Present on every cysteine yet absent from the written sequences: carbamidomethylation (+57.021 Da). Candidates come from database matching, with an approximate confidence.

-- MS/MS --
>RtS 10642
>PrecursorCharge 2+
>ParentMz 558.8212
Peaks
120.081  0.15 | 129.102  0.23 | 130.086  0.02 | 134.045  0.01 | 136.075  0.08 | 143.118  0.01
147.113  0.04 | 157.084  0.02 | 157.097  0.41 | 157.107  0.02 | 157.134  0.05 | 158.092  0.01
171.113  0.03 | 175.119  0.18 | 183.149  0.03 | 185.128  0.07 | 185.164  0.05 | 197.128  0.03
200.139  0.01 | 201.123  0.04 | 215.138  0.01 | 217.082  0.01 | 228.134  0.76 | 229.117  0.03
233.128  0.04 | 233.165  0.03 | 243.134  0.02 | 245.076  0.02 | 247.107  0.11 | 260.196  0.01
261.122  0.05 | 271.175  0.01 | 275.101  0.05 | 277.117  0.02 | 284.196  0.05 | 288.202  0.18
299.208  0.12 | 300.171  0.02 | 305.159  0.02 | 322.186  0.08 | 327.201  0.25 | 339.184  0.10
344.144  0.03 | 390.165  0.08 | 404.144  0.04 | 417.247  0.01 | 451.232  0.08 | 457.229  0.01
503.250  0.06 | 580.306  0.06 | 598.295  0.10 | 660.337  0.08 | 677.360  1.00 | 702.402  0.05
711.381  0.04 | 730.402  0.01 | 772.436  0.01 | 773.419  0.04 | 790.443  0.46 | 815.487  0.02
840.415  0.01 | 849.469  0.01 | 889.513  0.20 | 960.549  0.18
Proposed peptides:
1. [Carbamyl]-LAVLPYELR (99%)
Mods: carbamylation on the N-terminus; Monoisotopic mass: 1115.6339 Da; Mass error: -5.4 ppm; Explained intensity: 79%; From protein: RNA-binding protein NOB1 (NOB1, Q9ULX3); Observed mass: 1115.628 Da
Fragment annotation:
- y(5)+, 677.360
- b(2)+, 228.134
- y(6)+, 790.443
- b(1)+, 157.097
- b(3)+, 327.201
- a(1)+, 129.102
- y(7)+, 889.513
- y(1)+, 175.119
- y(2)+, 288.202
- y(8)+, 960.549
- a(3)+, 299.208
- y(5)++, 339.184
- y(5)-NH3+, 660.337
- internal-PYE, 390.165
- immonium Y, 136.075
- y(4)+, 580.306
- internal-LPYE, 503.250
- internal-AVL, 284.196
- internal-PY, 261.122
- y(6)-NH3+, 773.419
- internal-PY-CO, 233.128
- internal-AV, 171.113
- internal-EL, 243.134
- y(1)-H2O+, 157.107
- y(1)-NH3+, 158.092
- y(3)+, 417.247
- internal-EL-CO, 215.138
- a(2)+, 200.139
- internal-AV-CO, 143.118
- y(2)-NH3+, 271.175
- y(6)-H2O+, 772.436

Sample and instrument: The analysed material came from Homo sapiens. Recorded for this sample: run type: fraction series; strain: HEK293; material: cells; dose: 250 µg peptide; fraction: 02. The protease here was trypsin. Fragmentation type: HCD.